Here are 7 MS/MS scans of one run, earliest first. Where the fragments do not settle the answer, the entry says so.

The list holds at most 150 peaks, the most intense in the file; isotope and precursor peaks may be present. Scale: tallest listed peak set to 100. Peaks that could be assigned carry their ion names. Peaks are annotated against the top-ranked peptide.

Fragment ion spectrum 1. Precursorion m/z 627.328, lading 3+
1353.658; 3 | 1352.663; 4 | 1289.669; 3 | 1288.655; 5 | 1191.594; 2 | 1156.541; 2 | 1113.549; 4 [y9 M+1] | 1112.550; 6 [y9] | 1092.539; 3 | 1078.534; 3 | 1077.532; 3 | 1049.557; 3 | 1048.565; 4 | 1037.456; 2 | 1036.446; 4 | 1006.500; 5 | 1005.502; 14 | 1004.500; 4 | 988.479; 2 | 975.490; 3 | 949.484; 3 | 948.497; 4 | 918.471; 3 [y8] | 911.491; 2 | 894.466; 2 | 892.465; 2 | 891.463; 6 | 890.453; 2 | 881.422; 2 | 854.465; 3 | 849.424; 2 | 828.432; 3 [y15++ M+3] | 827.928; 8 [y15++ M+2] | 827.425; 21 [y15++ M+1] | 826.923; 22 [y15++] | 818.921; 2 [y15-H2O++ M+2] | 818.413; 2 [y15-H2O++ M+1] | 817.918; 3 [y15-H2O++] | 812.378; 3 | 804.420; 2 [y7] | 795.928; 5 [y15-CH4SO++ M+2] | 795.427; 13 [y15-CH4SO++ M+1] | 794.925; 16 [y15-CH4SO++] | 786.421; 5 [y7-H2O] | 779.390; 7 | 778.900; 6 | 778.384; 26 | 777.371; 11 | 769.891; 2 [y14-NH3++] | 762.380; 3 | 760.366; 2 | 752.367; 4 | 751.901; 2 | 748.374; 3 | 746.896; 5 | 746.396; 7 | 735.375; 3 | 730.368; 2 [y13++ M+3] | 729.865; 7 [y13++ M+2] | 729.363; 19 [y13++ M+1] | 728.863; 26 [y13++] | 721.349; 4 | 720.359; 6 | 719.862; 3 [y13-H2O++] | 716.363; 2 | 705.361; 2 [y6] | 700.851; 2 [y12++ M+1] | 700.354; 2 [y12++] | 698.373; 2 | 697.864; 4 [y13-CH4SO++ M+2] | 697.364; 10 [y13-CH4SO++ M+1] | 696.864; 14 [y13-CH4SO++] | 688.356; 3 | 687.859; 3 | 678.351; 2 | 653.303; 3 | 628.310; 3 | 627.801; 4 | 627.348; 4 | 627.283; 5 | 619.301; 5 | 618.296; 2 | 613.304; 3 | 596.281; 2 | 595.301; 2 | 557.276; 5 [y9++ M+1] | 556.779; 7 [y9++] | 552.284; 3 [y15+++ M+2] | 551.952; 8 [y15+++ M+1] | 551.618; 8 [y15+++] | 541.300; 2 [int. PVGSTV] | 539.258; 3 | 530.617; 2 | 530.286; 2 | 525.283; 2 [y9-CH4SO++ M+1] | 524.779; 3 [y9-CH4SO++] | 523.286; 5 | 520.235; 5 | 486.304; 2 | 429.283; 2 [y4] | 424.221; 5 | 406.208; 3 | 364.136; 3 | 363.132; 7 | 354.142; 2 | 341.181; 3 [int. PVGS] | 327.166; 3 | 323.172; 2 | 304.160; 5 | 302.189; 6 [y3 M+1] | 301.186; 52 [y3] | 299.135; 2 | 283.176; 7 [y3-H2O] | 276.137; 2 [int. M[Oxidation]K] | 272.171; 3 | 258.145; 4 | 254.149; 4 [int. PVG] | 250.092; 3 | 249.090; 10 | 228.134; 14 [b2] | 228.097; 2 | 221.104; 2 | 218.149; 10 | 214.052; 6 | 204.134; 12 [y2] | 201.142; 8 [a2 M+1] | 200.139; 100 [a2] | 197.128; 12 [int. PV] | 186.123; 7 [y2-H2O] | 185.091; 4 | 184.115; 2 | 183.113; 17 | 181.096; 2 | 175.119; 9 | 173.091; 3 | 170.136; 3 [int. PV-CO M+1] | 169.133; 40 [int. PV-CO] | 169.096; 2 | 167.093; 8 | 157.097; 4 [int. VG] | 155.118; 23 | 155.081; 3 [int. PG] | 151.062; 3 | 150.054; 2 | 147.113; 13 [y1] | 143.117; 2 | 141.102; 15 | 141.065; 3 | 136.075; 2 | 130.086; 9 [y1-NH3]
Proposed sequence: NIPVGSTVH[Carbamidomethyl]NVEM[Oxidation]KPGK
Estimated confidence: weak
Lower-ranked matches: NIPVGSTVHNVE[Carbamidomethyl]M[Oxidation]KPGK, very weak
Too few site-determining ions to place the modification firmly.
Neutral mass: 1878.962 Da

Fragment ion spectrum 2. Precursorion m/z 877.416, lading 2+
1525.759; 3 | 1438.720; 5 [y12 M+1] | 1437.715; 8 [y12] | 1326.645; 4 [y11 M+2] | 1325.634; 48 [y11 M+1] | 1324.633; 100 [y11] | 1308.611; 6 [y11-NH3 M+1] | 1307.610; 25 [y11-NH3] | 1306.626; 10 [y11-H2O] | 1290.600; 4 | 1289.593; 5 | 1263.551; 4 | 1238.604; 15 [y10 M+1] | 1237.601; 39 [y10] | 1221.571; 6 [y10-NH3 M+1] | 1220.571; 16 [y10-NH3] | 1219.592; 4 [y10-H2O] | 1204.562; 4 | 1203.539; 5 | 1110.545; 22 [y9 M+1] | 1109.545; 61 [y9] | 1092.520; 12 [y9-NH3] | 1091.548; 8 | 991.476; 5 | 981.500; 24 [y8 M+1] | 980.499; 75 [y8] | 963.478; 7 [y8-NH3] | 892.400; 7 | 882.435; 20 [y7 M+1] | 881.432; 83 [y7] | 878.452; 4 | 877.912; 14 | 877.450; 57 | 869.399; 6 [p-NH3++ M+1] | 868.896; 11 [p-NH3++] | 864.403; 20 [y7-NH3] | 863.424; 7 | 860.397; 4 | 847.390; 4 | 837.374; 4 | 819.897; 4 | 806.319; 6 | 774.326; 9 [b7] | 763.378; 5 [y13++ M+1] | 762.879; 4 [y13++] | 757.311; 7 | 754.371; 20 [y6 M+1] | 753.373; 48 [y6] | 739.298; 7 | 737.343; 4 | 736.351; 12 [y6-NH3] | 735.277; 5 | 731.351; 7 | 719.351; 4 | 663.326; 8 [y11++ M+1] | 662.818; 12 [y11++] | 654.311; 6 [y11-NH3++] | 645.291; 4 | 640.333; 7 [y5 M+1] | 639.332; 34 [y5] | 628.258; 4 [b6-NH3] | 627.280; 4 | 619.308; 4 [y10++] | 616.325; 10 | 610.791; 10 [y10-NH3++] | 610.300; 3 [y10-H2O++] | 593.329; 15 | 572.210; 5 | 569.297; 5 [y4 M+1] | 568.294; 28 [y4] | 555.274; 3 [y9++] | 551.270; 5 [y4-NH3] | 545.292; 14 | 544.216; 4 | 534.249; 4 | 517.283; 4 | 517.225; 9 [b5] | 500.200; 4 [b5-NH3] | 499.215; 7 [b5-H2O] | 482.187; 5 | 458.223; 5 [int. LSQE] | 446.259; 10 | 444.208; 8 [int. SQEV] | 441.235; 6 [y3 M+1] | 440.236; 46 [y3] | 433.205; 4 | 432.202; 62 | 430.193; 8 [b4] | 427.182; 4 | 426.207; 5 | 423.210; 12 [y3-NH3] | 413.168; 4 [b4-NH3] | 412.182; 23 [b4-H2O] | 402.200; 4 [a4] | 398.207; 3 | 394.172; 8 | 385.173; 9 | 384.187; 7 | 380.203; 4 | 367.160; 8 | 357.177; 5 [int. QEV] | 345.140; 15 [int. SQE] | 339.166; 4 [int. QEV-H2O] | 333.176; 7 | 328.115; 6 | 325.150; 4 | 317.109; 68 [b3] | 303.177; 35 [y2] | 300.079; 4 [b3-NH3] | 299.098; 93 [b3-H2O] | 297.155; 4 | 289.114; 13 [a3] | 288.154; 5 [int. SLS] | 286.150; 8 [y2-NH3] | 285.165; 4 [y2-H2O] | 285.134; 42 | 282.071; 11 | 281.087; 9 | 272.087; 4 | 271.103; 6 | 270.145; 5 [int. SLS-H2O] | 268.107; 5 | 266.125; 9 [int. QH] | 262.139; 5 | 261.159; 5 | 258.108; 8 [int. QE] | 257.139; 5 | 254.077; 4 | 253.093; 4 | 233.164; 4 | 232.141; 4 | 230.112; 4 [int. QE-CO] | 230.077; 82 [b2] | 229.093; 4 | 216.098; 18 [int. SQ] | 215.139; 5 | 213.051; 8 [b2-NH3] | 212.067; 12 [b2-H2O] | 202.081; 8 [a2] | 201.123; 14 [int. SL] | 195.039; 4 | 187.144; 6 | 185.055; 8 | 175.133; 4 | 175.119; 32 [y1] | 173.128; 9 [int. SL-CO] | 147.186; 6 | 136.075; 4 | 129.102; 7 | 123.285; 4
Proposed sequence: NN[Deamidated]SLSQEVQNAQHQR
Estimated confidence: weak
Lower-ranked matches: N[Deamidated]NSLSQEVQNAQHQR, weak
Too few site-determining ions to place the modification firmly.
Protein: Cell division protein ZapB (zapB, P0AF38); Neutral mass: 1752.817 Da

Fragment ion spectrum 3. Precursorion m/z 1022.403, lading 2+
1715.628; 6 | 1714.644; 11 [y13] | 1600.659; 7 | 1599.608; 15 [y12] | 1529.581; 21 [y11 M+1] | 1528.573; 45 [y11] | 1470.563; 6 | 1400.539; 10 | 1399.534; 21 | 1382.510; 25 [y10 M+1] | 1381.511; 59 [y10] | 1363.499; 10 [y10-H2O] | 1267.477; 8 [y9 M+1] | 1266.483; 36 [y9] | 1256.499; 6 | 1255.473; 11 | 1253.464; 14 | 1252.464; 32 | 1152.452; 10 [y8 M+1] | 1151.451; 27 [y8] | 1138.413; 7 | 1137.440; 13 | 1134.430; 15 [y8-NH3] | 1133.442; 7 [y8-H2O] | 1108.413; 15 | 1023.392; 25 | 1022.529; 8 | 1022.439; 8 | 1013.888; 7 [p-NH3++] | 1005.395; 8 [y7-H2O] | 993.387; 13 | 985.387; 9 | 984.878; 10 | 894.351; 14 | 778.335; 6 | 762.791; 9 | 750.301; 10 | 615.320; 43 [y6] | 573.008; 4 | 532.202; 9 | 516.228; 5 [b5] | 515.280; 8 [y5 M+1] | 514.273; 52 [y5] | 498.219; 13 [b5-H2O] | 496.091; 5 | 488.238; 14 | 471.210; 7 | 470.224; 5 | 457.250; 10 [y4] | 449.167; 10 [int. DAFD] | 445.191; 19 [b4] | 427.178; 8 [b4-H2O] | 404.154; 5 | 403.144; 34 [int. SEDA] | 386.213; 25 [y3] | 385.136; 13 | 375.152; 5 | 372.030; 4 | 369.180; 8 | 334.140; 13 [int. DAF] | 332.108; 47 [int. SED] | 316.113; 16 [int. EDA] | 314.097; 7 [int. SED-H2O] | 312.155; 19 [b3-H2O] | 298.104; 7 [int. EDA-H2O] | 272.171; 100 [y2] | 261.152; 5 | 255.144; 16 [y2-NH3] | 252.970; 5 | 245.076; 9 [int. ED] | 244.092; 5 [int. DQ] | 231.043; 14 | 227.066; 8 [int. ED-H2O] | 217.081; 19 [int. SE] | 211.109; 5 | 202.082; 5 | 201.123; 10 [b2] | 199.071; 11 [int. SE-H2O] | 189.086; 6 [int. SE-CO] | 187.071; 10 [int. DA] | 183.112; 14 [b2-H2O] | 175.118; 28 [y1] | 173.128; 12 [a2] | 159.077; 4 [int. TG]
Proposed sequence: LSEDAFDDQC[Glutathione]TGANPR
Estimated confidence: strong
Protein: Bifunctional aldehyde-alcohol dehydrogenase AdhE (adhE, P0A9Q8); Neutral mass: 2042.791 Da

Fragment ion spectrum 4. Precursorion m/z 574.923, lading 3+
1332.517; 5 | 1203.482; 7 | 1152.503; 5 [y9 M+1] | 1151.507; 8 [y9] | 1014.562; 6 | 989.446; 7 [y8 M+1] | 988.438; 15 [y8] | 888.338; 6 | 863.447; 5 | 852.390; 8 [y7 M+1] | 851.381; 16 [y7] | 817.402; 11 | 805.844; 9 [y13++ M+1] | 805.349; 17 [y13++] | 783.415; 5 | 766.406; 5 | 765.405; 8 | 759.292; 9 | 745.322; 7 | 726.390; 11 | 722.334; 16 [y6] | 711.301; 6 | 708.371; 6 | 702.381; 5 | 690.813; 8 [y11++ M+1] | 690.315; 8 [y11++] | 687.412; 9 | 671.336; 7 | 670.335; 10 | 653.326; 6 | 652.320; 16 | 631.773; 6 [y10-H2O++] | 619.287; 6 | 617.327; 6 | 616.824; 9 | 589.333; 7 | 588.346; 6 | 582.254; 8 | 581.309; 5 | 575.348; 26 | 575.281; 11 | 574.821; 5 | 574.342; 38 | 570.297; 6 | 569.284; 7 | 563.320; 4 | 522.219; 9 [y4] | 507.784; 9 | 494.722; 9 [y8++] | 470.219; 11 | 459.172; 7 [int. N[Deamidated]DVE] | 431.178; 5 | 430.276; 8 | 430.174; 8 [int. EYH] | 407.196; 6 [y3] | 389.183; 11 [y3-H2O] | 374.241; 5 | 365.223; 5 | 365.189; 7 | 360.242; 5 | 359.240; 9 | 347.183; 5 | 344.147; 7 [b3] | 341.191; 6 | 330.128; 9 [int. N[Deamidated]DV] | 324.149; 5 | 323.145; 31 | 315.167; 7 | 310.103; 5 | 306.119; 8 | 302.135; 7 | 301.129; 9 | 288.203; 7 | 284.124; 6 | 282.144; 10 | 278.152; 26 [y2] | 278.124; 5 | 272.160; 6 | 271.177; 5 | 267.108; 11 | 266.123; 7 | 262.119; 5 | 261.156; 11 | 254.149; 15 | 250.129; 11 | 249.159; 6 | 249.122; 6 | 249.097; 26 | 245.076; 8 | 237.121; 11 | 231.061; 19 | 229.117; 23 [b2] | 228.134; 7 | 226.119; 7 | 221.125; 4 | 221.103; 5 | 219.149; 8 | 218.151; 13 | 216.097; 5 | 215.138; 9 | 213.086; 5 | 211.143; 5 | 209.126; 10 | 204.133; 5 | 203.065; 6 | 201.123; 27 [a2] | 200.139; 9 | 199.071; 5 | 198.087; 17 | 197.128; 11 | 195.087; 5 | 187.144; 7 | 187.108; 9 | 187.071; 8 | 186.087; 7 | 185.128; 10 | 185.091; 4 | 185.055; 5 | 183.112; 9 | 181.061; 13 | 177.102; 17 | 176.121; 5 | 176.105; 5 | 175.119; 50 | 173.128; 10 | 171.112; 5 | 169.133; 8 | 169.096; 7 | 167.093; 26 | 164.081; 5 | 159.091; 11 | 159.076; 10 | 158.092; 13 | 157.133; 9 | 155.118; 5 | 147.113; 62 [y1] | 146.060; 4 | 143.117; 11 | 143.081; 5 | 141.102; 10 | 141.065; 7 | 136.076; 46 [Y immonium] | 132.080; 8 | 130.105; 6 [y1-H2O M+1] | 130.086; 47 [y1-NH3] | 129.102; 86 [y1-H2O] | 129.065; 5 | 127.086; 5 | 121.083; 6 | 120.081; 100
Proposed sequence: LN[Deamidated]DVEYHESIDEMK
Estimated confidence: very strong
Protein: Bacterioferritin (bfr, P0ABD3); Neutral mass: 1721.747 Da

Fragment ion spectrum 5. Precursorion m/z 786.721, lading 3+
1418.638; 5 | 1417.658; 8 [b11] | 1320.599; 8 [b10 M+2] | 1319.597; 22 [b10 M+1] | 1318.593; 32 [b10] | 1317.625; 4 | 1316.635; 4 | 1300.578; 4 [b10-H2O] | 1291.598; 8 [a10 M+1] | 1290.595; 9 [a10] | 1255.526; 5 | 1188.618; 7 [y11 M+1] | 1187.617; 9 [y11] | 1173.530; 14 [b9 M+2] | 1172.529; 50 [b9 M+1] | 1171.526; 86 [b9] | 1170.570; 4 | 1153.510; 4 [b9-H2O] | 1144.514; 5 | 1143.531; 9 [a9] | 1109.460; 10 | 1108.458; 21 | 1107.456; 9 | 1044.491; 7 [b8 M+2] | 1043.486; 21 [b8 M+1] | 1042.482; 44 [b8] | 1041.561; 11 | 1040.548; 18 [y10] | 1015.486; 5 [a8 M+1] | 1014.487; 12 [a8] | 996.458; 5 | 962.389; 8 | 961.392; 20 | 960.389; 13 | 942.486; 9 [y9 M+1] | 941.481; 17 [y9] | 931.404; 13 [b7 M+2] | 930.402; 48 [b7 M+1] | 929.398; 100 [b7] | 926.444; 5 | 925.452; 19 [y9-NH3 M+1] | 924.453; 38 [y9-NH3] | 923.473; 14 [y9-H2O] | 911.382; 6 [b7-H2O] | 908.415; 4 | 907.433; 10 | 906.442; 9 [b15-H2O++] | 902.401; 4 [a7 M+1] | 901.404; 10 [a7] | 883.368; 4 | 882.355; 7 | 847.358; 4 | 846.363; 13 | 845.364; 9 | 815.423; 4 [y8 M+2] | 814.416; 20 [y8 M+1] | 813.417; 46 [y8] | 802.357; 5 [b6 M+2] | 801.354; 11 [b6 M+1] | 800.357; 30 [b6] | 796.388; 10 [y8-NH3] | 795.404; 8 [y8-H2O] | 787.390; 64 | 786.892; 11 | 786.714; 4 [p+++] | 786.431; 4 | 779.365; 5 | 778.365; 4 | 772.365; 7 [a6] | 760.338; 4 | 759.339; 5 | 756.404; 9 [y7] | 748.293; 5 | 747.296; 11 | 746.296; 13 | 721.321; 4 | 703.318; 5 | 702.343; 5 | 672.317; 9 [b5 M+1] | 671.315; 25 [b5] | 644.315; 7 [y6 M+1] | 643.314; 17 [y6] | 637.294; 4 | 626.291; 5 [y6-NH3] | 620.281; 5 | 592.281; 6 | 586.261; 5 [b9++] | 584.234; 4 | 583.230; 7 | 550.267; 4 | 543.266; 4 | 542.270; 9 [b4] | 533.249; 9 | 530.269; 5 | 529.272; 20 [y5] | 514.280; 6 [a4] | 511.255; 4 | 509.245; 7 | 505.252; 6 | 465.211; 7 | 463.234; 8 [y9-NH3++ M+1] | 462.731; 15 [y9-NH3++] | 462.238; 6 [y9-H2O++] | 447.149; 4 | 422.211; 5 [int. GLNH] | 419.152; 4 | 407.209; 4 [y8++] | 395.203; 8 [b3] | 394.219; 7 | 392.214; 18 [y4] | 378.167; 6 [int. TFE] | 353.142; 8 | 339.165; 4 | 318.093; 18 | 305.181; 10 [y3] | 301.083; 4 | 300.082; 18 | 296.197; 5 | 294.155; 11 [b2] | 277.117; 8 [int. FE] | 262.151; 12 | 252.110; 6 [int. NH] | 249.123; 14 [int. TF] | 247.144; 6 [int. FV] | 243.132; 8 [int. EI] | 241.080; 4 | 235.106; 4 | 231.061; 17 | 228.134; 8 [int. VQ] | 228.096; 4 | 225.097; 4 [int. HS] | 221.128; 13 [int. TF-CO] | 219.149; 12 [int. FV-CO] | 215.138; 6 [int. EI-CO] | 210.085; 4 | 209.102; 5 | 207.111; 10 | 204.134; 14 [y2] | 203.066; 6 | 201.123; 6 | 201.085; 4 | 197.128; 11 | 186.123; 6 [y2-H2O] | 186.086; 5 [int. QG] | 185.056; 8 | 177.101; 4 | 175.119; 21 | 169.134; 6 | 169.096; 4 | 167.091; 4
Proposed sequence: VH[Carbamidomethyl]TFEEEIEFVQGLNHSTGK
Estimated confidence: very weak
Lower-ranked matches: [Carbamidomethyl]-VHTFEEEIEFVQGLNHSTGK, very weak
Too few site-determining ions to place the modification firmly.
Neutral mass: 2357.141 Da

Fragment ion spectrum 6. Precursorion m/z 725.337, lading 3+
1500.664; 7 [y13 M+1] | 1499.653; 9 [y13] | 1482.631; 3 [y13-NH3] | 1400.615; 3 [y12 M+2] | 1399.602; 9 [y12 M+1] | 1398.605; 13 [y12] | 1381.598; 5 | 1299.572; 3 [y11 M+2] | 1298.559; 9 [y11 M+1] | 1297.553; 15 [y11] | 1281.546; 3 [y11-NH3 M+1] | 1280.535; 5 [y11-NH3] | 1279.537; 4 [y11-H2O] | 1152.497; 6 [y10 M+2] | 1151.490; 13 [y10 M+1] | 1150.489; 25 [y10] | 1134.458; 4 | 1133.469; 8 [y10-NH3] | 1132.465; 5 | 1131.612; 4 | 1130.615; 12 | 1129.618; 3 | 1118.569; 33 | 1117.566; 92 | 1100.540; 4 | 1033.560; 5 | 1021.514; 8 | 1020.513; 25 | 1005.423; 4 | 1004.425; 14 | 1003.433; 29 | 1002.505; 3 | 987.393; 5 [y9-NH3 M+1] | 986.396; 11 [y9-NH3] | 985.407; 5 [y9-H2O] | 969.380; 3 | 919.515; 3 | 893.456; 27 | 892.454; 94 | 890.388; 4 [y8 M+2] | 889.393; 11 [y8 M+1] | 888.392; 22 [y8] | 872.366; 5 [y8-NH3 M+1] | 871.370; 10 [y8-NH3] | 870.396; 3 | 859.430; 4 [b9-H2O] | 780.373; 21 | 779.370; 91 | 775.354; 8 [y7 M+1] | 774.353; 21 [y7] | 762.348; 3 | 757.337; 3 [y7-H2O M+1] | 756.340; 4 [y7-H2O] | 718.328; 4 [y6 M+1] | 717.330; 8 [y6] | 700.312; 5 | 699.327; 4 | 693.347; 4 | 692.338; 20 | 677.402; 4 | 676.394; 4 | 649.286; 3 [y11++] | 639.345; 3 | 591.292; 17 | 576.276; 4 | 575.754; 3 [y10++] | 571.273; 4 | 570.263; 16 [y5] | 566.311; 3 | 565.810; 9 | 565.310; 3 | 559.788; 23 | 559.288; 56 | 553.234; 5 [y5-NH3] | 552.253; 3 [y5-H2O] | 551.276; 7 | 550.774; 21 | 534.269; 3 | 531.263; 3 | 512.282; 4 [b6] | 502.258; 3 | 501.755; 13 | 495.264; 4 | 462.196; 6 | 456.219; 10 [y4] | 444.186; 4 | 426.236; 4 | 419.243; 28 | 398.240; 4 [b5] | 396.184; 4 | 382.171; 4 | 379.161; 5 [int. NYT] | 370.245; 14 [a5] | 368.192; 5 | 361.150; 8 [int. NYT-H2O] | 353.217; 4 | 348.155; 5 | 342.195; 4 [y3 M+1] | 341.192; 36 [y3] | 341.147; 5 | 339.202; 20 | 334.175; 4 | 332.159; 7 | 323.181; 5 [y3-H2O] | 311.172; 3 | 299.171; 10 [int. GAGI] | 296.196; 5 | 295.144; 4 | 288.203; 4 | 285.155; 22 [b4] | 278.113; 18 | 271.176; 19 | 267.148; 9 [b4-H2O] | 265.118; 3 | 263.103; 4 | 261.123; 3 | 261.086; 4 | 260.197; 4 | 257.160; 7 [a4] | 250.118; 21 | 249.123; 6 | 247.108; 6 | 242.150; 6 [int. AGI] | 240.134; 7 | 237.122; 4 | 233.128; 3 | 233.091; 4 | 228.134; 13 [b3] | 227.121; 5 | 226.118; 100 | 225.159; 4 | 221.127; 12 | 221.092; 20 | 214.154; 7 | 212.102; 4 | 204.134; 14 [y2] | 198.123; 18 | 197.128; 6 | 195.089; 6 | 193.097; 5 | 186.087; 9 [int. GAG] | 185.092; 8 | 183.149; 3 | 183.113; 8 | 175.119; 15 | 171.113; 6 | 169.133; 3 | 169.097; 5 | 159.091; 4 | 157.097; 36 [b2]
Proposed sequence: VGAGINYTTFFDNGFNDHGK
Estimated confidence: very strong
Protein: Outer membrane protein W (ompW, P0A915); Neutral mass: 2172.989 Da

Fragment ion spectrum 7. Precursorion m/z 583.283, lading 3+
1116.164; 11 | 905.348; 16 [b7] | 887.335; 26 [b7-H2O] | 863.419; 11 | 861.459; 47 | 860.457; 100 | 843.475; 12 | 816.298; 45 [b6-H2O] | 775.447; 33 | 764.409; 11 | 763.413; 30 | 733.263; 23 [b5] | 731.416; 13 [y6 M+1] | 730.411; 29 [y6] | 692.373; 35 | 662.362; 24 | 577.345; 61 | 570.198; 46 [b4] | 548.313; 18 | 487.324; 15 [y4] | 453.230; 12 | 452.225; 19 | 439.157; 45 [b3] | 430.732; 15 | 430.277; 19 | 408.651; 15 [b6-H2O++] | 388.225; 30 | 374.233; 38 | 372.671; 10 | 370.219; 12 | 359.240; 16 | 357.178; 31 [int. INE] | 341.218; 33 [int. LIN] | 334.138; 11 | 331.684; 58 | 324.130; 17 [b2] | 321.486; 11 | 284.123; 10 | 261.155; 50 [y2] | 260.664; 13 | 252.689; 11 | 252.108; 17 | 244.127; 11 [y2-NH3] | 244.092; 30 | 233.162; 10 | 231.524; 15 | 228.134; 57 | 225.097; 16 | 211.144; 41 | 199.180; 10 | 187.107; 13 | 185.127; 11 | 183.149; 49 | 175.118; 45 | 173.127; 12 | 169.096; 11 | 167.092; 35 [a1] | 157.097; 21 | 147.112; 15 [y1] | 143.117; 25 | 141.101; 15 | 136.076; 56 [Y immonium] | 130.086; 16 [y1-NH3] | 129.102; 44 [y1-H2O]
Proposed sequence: [Carbamidomethyl]-HEDMYTAINELINK
Estimated confidence: weak
Lower-ranked matches: H[Carbamidomethyl]EDMYTAINELINK, very weak
Too few site-determining ions to place the modification firmly.
Neutral mass: 1746.827 Da

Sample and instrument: The sample comes from Escherichia coli. The peptides come from proteins digested with trypsin. For these measurements the instrument was Q Exactive and fragmentation was done by HCD.